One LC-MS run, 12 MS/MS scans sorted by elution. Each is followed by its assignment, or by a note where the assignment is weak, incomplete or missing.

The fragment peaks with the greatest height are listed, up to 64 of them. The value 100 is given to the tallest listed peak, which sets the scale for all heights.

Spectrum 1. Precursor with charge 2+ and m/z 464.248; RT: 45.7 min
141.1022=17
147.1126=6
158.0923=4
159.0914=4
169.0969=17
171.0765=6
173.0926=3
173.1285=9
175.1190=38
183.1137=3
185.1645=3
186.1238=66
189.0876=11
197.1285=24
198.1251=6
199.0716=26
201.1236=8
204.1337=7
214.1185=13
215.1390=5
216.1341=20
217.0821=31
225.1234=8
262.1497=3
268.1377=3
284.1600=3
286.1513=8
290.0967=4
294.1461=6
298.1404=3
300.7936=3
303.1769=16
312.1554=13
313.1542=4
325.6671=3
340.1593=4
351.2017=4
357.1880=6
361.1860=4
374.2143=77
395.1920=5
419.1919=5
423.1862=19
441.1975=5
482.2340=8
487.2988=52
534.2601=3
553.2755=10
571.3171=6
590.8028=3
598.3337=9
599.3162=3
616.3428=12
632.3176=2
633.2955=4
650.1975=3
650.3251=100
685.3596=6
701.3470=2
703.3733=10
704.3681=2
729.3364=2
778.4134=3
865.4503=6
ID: [Glu->pyro-Glu]-ELSEIAQR 75%
Fragment matches: 175.12 [y1] | 303.18 [y2] | 374.21 [y3] | 487.30 [y4] | 616.34 [y5] | 703.37 [y6] | 225.12 [b2] | 312.16 [b3] | 441.20 [b4] | 158.09 [y1-NH3] | 286.15 [y2-NH3] | 357.19 [y3-NH3] | 598.33 [y5-H2O] | 599.32 [y5-NH3] | 685.36 [y6-H2O] | 294.15 [b3-H2O] | 423.19 [b4-H2O] | 197.13 [a2] | 284.16 [a3] | 173.13 [int. LS-CO] | 183.11 [int. LS-H2O] | 189.09 [int. SE-CO] | 199.07 [int. SE-H2O] | 201.12 [int. LS] | 217.08 [int. SE]

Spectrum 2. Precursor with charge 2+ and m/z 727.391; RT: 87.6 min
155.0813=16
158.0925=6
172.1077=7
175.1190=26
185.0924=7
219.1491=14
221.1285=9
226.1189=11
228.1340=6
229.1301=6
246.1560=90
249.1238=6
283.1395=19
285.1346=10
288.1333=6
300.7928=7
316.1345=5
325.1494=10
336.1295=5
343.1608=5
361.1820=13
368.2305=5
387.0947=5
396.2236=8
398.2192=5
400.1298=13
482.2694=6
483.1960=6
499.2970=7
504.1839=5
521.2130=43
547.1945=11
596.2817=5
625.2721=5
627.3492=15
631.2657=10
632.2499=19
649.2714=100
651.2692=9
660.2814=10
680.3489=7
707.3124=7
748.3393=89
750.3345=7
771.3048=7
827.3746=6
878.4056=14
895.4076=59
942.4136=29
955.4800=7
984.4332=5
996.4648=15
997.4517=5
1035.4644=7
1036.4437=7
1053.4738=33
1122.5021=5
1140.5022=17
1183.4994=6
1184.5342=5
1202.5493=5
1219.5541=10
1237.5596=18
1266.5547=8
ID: AEERDQLLPNLR 55%
Fragment matches: 175.12 [y1] | 499.30 [y4] | 627.35 [y10++] | 955.48 [b8] | 158.09 [y1-NH3] | 482.27 [y4-NH3]

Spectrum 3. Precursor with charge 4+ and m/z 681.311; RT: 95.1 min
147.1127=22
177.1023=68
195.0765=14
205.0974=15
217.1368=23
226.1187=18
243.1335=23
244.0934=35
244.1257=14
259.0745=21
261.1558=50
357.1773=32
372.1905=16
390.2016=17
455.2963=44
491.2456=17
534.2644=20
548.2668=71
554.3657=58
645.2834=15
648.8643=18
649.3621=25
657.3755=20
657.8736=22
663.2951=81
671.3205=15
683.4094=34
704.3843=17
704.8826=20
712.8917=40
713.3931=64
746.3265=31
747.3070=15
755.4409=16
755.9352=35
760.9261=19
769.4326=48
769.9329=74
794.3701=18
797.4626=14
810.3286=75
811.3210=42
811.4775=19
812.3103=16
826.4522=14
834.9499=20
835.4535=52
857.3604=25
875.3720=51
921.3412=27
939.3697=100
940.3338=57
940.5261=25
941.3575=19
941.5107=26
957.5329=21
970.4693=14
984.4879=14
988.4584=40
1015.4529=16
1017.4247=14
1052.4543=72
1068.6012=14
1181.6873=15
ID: GFGSSYHPVC[Carbamidomethyl]ELVC[Carbamidomethyl]LENTHSSAGGR at M+1 60%
Fragment matches: 534.26 [y6] | 671.32 [y7] | 1015.45 [y10] | 205.10 [b2] | 1017.42 [b18-NH3++] | 177.10 [a2]

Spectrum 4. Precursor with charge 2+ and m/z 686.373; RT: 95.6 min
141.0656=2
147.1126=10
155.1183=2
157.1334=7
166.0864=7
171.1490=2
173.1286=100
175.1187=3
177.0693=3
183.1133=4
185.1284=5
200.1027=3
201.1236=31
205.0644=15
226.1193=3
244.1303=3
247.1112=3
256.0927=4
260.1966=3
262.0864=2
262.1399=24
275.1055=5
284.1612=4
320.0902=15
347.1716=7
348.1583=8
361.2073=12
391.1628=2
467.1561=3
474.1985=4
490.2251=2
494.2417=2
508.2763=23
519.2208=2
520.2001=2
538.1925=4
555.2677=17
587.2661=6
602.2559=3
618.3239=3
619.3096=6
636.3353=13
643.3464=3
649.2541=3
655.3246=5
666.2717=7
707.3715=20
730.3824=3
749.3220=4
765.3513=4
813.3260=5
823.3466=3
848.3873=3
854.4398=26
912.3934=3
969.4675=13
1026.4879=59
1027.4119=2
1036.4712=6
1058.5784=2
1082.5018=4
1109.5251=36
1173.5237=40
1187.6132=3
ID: no reliable match

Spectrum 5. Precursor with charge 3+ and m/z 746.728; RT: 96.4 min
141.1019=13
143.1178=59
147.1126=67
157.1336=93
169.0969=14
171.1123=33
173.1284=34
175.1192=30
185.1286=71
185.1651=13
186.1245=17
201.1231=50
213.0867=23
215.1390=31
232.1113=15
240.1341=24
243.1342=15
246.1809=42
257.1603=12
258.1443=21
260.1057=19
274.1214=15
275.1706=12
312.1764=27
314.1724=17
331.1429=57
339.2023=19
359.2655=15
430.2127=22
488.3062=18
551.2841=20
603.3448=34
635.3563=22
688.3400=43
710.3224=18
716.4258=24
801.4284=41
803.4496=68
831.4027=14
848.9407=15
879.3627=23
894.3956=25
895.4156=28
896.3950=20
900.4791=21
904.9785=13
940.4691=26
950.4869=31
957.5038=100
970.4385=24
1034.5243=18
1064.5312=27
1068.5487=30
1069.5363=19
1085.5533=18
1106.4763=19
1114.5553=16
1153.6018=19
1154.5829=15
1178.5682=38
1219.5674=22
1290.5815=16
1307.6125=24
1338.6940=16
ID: AVC[Carbamidomethyl]VLK[Carbamidomethyl]GDGPVQGVIHFEQK 70% or AVC[Carbamidomethyl]VLKGD[Carbamidomethyl]GPVQGVIHFEQK 5%
The site of the modification is ambiguous.
Fragment matches (first sequence): 147.11 [y1] | 275.17 [y2] | 551.28 [y4] | 688.34 [y5] | 801.43 [y6] | 900.48 [y7] | 957.50 [y8] | 1085.55 [y9] | 904.98 [y16++] | 1034.52 [y18++] | 171.11 [b2] | 331.14 [b3] | 430.21 [b4] | 1153.60 [b11] | 1338.69 [b13] | 257.16 [y2-H2O] | 258.14 [y2-NH3] | 1068.55 [y9-NH3] | 940.47 [b9-NH3] | 143.12 [a2]

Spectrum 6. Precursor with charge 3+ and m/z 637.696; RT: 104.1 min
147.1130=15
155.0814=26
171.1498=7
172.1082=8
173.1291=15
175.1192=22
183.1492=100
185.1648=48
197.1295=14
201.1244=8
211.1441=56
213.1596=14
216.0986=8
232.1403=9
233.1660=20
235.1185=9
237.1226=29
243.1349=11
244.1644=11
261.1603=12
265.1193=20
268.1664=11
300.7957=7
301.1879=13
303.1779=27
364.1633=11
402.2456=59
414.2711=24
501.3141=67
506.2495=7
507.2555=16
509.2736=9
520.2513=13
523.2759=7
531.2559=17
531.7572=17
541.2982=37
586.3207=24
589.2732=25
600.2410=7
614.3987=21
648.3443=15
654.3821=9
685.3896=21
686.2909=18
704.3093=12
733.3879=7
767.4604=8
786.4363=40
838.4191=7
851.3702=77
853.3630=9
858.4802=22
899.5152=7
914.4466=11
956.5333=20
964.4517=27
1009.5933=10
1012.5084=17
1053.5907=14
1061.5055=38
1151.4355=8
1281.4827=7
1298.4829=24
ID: [Glu->pyro-Glu]-EIGTHKPLPGITVGDIGPK 35%
Fragment matches: 147.11 [y1] | 244.16 [y2] | 301.19 [y3] | 414.27 [y4] | 586.32 [y6] | 685.39 [y7] | 786.44 [y8] | 899.52 [y9] | 956.53 [y10] | 1053.59 [y11] | 520.25 [b5] | 648.34 [b6] | 858.48 [b8] | 654.38 [b13-H2O++] | 197.13 [a2] | 268.17 [int. LPG]

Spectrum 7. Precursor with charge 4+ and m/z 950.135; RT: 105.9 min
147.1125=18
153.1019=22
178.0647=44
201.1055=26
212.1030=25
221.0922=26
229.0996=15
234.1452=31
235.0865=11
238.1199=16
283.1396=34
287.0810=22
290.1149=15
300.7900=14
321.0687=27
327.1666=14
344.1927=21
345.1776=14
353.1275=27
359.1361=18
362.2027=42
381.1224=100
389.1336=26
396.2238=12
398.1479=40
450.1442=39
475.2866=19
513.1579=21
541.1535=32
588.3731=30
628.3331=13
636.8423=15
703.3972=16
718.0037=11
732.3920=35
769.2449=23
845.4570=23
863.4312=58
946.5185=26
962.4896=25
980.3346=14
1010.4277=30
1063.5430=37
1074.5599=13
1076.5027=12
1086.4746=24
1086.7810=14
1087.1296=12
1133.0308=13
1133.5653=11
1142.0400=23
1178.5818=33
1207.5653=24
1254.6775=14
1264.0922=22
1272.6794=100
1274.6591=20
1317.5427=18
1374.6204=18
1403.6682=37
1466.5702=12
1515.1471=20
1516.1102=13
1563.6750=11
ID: YGC[Carbamidomethyl]C[Carbamidomethyl]PMPNAIC[Carbamidomethyl]C[Carbamidomethyl]SDHLHC[Carbamidomethyl]C[Carbamidomethyl]PQDTVC[Carbamidomethyl]DLIQSK at M+1 45% or YGC[Carbamidomethyl]C[Carbamidomethyl]PMPN[Deamidated]AIC[Carbamidomethyl]C[Carbamidomethyl]SDHLHC[Carbamidomethyl]C[Carbamidomethyl]PQDTVC[Carbamidomethyl]DLIQSK 35%
Fragment matches (first sequence): 147.11 [y1] | 234.15 [y2] | 362.20 [y3] | 475.29 [y4] | 588.37 [y5] | 703.40 [y6] | 863.43 [y7] | 962.49 [y8] | 1063.54 [y9] | 1178.58 [y10] | 1403.67 [y12] | 221.09 [b2] | 381.12 [b3] | 541.15 [b4] | 769.24 [b6] | 980.33 [b8] | 344.19 [y3-H2O] | 345.18 [y3-NH3] | 353.13 [a3] | 513.16 [a4] | 283.14 [int. PNA] | 389.13 [int. C[Carbamidomethyl]PM] | 396.22 [int. PNAI]

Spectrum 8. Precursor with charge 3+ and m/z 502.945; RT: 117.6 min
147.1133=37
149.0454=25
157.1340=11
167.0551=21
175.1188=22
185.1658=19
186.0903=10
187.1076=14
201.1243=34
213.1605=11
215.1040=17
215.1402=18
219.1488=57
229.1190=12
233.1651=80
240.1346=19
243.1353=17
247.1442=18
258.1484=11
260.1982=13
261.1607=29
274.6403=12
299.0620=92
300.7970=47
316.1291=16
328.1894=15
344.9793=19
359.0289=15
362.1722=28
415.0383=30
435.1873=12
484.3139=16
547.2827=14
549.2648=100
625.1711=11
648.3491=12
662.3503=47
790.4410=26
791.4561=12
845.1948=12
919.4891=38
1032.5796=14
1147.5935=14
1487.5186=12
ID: IFVDIEKLPW[Dioxidation]SK 85%
Fragment matches: 147.11 [y1] | 549.26 [y4] | 662.35 [y5] | 790.44 [y6] | 919.49 [y7] | 1032.58 [y8] | 1147.59 [y9] | 261.16 [b2] | 435.19 [y3-NH3] | 233.17 [a2] | 328.19 [int. VDI] | 362.17 [int. FVD] | 484.31 [int. IEKL]

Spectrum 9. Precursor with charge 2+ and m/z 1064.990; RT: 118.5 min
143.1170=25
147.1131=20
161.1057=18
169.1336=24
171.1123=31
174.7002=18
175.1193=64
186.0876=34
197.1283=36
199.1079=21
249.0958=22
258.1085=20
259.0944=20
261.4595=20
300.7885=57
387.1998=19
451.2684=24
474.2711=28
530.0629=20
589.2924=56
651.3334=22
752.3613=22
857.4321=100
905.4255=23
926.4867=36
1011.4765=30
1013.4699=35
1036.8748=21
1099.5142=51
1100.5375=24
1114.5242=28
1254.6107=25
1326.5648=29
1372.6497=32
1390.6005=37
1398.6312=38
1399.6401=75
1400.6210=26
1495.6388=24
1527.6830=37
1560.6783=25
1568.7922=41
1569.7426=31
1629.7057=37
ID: GIYSFGLM[Oxidation]ETNFYDQAQK at M+1 99%
Fragment matches: 147.11 [y1] | 474.27 [y4] | 589.29 [y5] | 752.36 [y6] | 1013.47 [y8] | 1114.52 [y9] | 1390.60 [y11] | 1560.68 [y13] | 171.11 [b2] | 143.12 [a2]

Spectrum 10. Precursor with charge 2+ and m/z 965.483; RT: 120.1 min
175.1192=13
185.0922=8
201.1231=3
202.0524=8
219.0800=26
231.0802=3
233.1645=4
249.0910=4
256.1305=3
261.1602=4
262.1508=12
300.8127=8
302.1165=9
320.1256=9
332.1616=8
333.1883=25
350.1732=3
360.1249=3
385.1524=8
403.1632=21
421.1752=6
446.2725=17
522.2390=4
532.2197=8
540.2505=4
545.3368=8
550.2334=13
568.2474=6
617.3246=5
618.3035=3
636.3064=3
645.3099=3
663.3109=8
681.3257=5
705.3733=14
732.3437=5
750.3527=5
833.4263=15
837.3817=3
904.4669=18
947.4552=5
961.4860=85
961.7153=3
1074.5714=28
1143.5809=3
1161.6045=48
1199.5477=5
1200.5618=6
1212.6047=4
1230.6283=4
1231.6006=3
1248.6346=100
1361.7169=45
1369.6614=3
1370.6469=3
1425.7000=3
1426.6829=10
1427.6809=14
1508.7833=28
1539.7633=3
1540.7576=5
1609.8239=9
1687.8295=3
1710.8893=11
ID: AM[Oxidation]TTFLSSLGAQC[Carbamidomethyl]VIASR at M+1 99%
Fragment matches: 175.12 [y1] | 262.15 [y2] | 333.19 [y3] | 446.27 [y4] | 545.34 [y5] | 705.37 [y6] | 833.43 [y7] | 904.47 [y8] | 961.49 [y9] | 1074.57 [y10] | 1161.60 [y11] | 1248.63 [y12] | 1361.72 [y13] | 1508.78 [y14] | 1609.82 [y15] | 1710.89 [y16] | 219.08 [b2] | 320.13 [b3] | 421.18 [b4] | 568.25 [b5] | 681.33 [b6] | 1143.58 [y11-H2O] | 1230.63 [y12-H2O] | 1231.60 [y12-NH3] | 256.13 [b3-CH4SO] | 302.12 [b3-H2O] | 403.16 [b4-H2O] | 550.23 [b5-H2O] | 617.32 [b6-CH4SO] | 663.31 [b6-H2O] | 750.35 [b7-H2O] | 837.38 [b8-H2O] | 540.25 [a5] | 201.12 [int. LS] | 231.08 [int. M[Oxidation]T-H2O] | 233.16 [int. FL-CO] | 249.09 [int. M[Oxidation]T] | 261.16 [int. FL] | 332.16 [int. TTF-H2O] | 350.17 [int. TTF]

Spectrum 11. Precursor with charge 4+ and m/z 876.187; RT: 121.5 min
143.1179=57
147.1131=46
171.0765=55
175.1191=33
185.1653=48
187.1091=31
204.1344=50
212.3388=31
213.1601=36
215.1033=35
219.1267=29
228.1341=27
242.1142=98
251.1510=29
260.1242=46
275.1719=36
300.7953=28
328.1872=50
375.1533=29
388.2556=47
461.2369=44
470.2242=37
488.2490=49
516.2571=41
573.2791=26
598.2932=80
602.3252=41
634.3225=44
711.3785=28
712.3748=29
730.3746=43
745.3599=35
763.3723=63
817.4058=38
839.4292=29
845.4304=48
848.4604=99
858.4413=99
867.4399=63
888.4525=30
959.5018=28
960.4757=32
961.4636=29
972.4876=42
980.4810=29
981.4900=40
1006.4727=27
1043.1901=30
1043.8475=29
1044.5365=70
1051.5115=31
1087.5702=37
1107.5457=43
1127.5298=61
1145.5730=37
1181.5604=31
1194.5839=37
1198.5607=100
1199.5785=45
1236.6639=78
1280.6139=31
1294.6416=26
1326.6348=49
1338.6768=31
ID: VDLFYLHAPDH[Carbamidomethyl]GTPIVETLQAC[Carbamidomethyl]QQLHQEGK 65%
Fragment matches: 147.11 [y1] | 204.13 [y2] | 461.24 [y4] | 598.29 [y5] | 711.38 [y6] | 839.43 [y7] | 1127.53 [y9] | 1198.56 [y10] | 1326.63 [y11] | 215.10 [b2] | 328.19 [b3] | 888.45 [b7] | 959.50 [b8] | 867.44 [b15++] | 981.49 [b17++] | 858.44 [b15-H2O++] | 972.49 [b17-H2O++] | 187.11 [a2]

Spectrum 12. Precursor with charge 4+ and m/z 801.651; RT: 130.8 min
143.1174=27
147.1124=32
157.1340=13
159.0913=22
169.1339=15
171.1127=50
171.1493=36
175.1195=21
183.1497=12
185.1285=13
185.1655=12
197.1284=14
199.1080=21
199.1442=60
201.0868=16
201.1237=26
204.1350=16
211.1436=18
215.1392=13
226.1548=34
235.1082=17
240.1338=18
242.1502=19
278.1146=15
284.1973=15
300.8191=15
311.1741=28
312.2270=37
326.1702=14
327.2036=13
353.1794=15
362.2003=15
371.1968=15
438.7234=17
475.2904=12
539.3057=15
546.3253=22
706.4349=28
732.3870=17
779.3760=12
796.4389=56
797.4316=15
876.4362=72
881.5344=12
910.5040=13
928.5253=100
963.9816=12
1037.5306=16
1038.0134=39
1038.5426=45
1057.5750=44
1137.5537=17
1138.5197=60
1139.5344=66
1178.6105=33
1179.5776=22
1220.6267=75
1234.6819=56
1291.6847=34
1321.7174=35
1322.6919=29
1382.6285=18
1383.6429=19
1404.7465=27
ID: VAAELQAGTC[Carbamidomethyl]YINN[Deamidated]YNVSPVELPFGGYKK 30% or VAAELQAGTC[Carbamidomethyl]YIN[Deamidated]NYNVSPVELPFGGYKK 30% or VAAELQAGTC[Carbamidomethyl]YINNYN[Deamidated]VSPVELPFGGYKK 20% or VAAELQAGTC[Carbamidomethyl]YINNYNVSPVELPFGGYKK at M+1 5%
Fragment matches (first sequence): 147.11 [y1] | 796.44 [y7] | 1234.68 [y11] | 1321.72 [y12] | 963.98 [y17++] | 171.11 [b2] | 242.15 [b3] | 371.20 [b4] | 353.18 [b4-H2O] | 143.12 [a2] | 278.11 [int. GGY] | 326.17 [int. PVE]

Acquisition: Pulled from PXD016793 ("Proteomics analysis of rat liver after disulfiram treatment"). Derived from Rattus norvegicus. Conditions of this sample: strain: Sprague-Dawley; material: liver; treatment: none (standard diet alone); dose: 0 mg/kg body weight; medium: standard diet; time: 12 weeks. The proteins were cleaved with trypsin. Instrument: Q Exactive, HCD.